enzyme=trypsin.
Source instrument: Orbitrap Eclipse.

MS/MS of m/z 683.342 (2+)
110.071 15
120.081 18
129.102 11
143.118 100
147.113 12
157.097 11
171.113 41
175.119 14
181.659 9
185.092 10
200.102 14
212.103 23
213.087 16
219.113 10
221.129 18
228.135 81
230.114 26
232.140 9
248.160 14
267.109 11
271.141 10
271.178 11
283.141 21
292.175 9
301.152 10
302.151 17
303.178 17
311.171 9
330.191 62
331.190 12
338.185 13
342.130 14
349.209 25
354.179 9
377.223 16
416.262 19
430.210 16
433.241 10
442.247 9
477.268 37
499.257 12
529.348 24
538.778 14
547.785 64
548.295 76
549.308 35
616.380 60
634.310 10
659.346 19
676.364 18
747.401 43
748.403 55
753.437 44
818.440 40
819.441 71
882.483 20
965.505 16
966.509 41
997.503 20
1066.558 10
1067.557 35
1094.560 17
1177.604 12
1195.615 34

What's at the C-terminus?
Arginine (R)

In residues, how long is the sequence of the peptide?
The peptide has 13 residues.

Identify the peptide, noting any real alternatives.
VGDPDEHSLLAGR
Est. probability: 0.99

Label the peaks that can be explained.
- Imm-H, 110.07
- a2, 129.10
- b2, 157.10
- y1, 175.12
- y2, 232.14
- y3, 303.18
- int. HSL, 338.19
- int. PDE, 342.13
- y7++, 377.22
- y4, 416.26
- y9++, 499.26
- y5, 529.35
- y10-H2O++, 538.78
- y10++, 547.79
- y6, 616.38
- y7, 753.44
- y8, 882.48
- y9, 997.50
- y10, 1094.56